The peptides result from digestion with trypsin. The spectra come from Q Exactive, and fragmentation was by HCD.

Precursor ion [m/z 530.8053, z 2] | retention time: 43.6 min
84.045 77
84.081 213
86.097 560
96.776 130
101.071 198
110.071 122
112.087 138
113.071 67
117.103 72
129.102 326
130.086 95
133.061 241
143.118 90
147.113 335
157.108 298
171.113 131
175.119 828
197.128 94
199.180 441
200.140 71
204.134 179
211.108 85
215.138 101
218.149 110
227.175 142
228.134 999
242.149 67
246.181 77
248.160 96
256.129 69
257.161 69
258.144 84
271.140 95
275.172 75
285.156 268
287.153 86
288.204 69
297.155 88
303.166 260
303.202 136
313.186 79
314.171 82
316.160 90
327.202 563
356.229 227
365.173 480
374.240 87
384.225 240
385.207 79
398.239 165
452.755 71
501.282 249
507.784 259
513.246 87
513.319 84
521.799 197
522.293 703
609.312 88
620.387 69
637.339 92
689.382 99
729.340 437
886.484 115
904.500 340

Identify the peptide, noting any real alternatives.
RPVVPAHER (very likely, 95%)

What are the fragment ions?
y1 (175.12); precursor-NH3²⁺ (522.29); y8 (904.50); y1-H2O (157.11); precursor-H2O²⁺ (521.80); immonium R-NH3 (112.09); immonium H (110.07); b8 (886.48); y5 (609.31); immonium E-H2O (84.05); y8²⁺ (452.76); b6 (620.39)

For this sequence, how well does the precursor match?
The mass error is +2.2 ppm, as the calculated m/z is 530.8042.